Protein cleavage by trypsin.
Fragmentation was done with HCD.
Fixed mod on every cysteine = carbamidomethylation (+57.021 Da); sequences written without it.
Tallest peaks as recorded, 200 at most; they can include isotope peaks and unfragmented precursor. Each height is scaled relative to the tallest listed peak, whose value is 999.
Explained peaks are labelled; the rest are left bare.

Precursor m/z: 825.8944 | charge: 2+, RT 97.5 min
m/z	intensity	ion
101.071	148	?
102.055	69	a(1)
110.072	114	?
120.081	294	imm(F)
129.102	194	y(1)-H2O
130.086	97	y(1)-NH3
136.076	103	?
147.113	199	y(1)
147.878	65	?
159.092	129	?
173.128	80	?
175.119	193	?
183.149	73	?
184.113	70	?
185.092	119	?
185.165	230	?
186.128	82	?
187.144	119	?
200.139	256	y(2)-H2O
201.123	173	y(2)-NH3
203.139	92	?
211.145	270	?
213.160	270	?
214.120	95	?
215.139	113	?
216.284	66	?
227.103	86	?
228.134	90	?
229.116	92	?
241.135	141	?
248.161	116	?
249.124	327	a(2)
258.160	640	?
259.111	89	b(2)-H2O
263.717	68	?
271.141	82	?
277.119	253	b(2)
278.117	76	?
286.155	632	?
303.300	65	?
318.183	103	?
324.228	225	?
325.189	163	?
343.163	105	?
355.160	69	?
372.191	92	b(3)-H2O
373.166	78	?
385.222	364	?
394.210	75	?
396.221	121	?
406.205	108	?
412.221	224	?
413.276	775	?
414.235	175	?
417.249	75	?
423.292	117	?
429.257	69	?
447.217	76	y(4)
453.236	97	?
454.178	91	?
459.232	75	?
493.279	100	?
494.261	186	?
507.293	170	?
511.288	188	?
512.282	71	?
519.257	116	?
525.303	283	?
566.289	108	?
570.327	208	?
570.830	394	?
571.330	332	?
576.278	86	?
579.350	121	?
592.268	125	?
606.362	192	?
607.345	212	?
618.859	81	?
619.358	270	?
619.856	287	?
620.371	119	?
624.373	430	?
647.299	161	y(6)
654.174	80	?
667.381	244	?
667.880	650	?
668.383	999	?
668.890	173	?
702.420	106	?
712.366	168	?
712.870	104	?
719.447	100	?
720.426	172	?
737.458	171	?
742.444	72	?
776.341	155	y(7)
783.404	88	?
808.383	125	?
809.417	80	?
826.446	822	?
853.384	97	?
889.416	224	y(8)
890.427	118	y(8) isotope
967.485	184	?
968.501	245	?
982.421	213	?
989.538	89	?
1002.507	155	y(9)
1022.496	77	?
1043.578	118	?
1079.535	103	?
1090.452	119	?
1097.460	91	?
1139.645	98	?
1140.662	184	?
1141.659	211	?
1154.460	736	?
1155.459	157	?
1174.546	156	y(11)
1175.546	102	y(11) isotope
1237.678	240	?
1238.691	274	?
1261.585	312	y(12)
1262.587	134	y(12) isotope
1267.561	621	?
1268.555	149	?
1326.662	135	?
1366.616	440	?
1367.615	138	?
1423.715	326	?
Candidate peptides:
  EFLSGDLIEAEDNAK: 90%
Chemical formula: C71H111N17O28
Precursor error: -2.5 ppm
Matched intensity: 15%
Bonds covered: 9 of 14
Measured neutral mass: 1649.774 Da